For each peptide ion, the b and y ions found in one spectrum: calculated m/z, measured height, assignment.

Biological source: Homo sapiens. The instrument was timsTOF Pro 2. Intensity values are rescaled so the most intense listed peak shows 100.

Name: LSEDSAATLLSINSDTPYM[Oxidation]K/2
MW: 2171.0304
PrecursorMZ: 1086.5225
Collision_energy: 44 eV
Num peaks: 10
294.148 82 y2
330.166 48 b3
554.264 55 y4
655.312 57 y5
674.299 69 b7
770.339 63 y6
857.371 37 y7
1001.515 100 b10
1088.547 71 b11
1315.674 17 b13

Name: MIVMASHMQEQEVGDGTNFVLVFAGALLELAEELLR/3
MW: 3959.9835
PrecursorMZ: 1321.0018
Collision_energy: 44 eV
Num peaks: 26
288.203 30 y2
344.200 74 b3
401.287 91 y3
530.330 58 y4
659.372 75 y5
708.309 74 b12²⁺
730.409 100 y6
822.472 48 y15²⁺
843.493 59 y7
879.014 39 y16²⁺
928.548 68 y17²⁺
972.536 77 y8
979.924 17 b18²⁺
1053.458 75 b19²⁺
1085.620 14 y9
1102.992 14 b20²⁺
1138.138 83 y21²⁺
1159.534 78 b21²⁺
1209.068 62 b22²⁺
1224.163 93 y23²⁺
1269.741 32 y11
1282.603 84 b23²⁺
1326.763 32 y12
1382.151 68 b26²⁺
1438.693 16 b27²⁺
1544.868 80 y14

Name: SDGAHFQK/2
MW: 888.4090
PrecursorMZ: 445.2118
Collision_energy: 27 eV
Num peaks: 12
203.066 23 b2
260.088 27 b3
275.171 31 y2
331.125 10 b4
422.240 30 y3
468.184 62 b5
559.299 74 y4
615.252 39 b6
630.336 27 y5
687.357 100 y6
743.311 27 b7
802.384 33 y7

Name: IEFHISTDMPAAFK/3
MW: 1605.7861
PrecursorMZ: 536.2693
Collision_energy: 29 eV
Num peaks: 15
294.181 80 y2
365.218 89 y3
436.255 89 y4
472.230 87 b8²⁺
527.261 48 b4
533.308 100 y5
609.303 54 y11²⁺
640.345 41 b5
664.349 93 y6
682.837 87 y12²⁺
747.358 18 y13²⁺
880.423 49 y8
943.452 21 b8
967.455 87 y9
1080.539 18 y10

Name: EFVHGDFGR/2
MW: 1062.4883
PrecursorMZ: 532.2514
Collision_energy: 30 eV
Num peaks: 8
277.118 9 b2
379.209 6 y3
494.236 7 y4
513.246 6 b4
551.257 100 y5
685.294 10 b6
688.316 20 y6
787.385 11 y7

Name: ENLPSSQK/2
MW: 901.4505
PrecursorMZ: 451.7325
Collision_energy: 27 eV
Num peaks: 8
244.093 40 b2
357.177 16 b3
362.203 13 y3
449.235 32 y4
454.230 8 b4
546.288 100 y5
659.372 13 y6
773.415 7 y7

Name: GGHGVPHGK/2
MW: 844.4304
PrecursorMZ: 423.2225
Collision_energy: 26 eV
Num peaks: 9
204.134 76 y2
252.109 75 b3
309.131 58 b4
341.193 75 y3
408.199 73 b5
438.246 66 y4
537.314 35 y5
594.336 100 y6
642.311 51 b7

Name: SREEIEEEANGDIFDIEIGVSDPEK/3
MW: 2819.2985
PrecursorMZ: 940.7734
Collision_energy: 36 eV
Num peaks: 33
308.158 40 b5²⁺
373.208 39 y3
437.201 43 b7²⁺
488.235 71 y4
501.722 64 b8²⁺
543.787 64 y10²⁺
575.267 67 y5
594.262 70 b10²⁺
674.336 37 y6
674.835 56 y12²⁺
680.287 58 b12²⁺
731.357 100 y7
731.377 44 y13²⁺
736.829 25 b13²⁺
744.352 39 b6
810.363 40 b14²⁺
817.401 44 y15²⁺
844.441 57 y8
867.876 30 b15²⁺
873.395 11 b7
874.423 40 y16²⁺
909.941 34 y17²⁺
924.418 49 b16²⁺
973.484 13 y9
974.463 40 y18²⁺
988.940 33 b17²⁺
1045.482 53 b18²⁺
1073.475 25 b9
1073.992 52 b19²⁺
1123.527 55 b20²⁺
1187.517 27 b10
1244.539 24 b11
1348.663 26 y12

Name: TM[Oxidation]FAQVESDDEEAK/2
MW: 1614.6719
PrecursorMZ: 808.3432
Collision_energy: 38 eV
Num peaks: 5
249.090 67 b2
467.196 100 b4
694.323 59 b6
823.365 86 b7
922.364 71 y8

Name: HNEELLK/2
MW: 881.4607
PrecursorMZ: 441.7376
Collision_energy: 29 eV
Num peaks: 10
252.109 28 b2
260.197 10 y2
373.281 10 y3
381.152 33 b3
502.324 22 y4
510.194 68 b4
623.278 100 b5
631.366 18 y5
736.362 22 b6
745.409 16 y6

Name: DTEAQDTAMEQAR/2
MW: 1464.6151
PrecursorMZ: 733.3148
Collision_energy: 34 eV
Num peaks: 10
217.082 68 b2
374.215 46 y3
417.162 100 b4
503.257 48 y4
545.220 90 b5
634.298 74 y5
705.335 42 y6
806.383 26 y7
921.409 86 y8
1120.505 22 y10

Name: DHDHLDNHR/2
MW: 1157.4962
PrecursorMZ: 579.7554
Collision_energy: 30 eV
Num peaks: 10
253.093 47 b2
368.120 85 b3
426.221 44 y3
505.179 100 b4
541.248 71 y4
618.263 41 b5
654.332 81 y5
791.391 44 y6
847.333 59 b7
906.418 42 y7